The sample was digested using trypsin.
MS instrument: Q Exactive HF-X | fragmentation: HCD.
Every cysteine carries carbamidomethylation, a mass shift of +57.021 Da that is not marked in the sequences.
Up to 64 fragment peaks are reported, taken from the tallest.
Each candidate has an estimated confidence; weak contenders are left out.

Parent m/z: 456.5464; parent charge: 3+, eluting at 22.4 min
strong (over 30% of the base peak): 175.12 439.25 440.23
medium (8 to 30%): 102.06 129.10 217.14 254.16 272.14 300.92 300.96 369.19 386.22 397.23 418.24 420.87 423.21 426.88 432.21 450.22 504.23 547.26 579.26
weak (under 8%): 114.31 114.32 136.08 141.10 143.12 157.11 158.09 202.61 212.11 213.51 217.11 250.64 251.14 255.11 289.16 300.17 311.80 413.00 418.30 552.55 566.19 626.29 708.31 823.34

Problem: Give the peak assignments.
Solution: 102.06 imm. E, 157.11 y1-H2O, 158.09 y1-NH3, 175.12 y1, 386.22 y3-CH4SO, 432.21 b3, 450.22 y3, 579.26 y4, 708.31 y5, 823.34 y6

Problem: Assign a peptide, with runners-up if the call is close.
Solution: RM(+15.99)QLDEEM(+15.99)QR - very strong, 99%

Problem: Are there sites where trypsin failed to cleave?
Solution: Yes, 1; the enzyme did not cut after R1.